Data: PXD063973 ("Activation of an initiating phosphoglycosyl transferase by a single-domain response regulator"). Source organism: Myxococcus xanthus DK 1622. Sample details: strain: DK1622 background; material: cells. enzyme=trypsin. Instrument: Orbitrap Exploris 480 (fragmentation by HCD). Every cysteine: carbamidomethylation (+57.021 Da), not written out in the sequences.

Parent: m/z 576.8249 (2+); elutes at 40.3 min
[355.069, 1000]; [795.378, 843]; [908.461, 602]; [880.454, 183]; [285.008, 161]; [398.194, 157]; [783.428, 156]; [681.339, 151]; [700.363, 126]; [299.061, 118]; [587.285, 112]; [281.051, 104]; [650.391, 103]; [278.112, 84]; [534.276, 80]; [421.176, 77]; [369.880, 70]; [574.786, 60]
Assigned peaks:
- 421.176: b(4)+
- 534.276: b(5)+ +L
- 681.339: b(6)+ +F
- 795.378: b(7)+ +N
- 398.194: b(7)++
- 908.461: b(8)+ +I
- 587.285: internal-PDLFN
- 700.363: internal-PDLFNI
Candidate peptides:
1. AHPDLFNILL - 99%
Elemental formula: C55H85N13O14
Precursor mass error: +1.2 ppm
Bonds covered: 5 of 9
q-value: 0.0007
Organism: Myxococcus xanthus
Neutral mass: 1151.635 Da
Cleavage: one end was not made by the enzyme